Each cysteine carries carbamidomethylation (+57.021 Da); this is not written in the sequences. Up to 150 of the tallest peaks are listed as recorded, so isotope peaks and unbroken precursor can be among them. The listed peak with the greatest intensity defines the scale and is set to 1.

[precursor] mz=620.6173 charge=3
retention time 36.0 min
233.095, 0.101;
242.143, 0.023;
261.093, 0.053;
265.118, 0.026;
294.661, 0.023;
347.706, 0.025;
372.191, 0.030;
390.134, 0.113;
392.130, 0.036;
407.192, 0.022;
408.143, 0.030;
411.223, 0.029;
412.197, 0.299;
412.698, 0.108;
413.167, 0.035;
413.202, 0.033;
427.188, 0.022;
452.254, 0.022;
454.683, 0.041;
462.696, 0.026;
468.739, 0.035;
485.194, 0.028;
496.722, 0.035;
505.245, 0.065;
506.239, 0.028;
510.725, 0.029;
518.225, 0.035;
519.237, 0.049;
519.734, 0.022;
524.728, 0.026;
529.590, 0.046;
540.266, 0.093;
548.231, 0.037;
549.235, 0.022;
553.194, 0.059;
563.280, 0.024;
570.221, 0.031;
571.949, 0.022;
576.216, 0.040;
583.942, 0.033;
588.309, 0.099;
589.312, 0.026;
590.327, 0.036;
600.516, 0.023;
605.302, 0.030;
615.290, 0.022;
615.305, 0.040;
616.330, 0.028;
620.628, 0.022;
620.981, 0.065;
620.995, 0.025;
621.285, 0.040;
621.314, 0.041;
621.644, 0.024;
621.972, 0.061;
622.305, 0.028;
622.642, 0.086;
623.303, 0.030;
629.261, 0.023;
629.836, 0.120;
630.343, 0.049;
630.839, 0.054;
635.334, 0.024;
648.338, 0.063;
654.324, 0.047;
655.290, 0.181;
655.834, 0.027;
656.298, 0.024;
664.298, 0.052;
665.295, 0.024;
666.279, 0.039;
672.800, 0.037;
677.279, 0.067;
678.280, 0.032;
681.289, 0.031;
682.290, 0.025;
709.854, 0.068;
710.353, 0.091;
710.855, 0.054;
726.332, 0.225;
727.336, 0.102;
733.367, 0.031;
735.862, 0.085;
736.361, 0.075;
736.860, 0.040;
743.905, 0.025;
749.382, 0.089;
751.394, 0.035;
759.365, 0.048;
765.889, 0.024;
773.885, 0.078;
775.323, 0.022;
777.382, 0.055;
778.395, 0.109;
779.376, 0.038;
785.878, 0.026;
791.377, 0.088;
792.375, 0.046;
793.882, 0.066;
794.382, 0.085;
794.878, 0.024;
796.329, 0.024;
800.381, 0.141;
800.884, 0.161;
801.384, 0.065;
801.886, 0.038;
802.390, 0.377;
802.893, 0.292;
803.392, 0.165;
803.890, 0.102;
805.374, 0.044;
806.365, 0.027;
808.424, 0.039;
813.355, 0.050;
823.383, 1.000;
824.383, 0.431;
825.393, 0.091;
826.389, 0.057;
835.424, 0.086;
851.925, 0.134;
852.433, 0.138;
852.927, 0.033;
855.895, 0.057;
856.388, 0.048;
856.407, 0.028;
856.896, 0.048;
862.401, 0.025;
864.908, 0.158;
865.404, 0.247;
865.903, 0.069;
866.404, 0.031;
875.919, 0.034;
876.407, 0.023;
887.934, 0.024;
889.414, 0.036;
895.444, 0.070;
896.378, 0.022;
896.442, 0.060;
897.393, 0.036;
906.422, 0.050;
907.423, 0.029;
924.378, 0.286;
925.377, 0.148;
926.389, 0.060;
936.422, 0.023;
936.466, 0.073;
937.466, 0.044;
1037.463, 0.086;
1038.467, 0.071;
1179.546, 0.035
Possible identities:
1. MEEYKDQLPADE[Methyl]YSK (low)
2. MEEYKDQLPADEYSK[Methyl] (very low)
The fragments leave the site open.
Fragment annotation for the leading candidate:
233.095,a2+
261.093,b2+
372.191,internal KDQ
390.134,b3+
407.192,internal YKD
412.197,y7++
412.698,y7++ 13C
413.202,y7++ 13C2
462.696,b7++
468.739,y8++
510.725,b8-NH3++
519.237,b8++
519.734,b8++ 13C
540.266,y4+
553.194,b4+
654.324,y11++
655.290,y5+
656.298,y5+ 13C
677.279,internal PADE[Methyl]YS
678.280,internal PADE[Methyl]YS 13C
681.289,b5+
682.290,b5+ 13C
726.332,y6+
727.336,y6+ 13C
735.862,y12++
736.361,y12++ 13C
736.860,y12++ 13C2
791.377,y13-H2O++
796.329,b6+
800.381,y13++
800.884,y13++ 13C
801.384,y13++ 13C2
801.886,y13++ 13C3
805.374,y7-H2O+
806.365,y7-NH3+
823.383,y7+
824.383,y7+ 13C
825.393,y7+ 13C2
826.389,y7+ 13C3
855.895,y14-H2O++
864.908,y14++
865.404,y14++ 13C
865.903,y14++ 13C2
866.404,y14++ 13C3
896.378,a7+
924.378,b7+
925.377,b7+ 13C
936.466,y8+
937.466,y8+ 13C
1037.463,b8+
1038.467,b8+ 13C
1179.546,y10+

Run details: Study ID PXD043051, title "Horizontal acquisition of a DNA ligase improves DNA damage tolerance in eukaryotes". Taxonomy: Adineta vaga. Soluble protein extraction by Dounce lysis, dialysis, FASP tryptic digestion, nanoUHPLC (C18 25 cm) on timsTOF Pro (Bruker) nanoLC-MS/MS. Experimental condition: material: whole animal soluble protein extract. Digestion was done with trypsin. Measured on timsTOF Pro.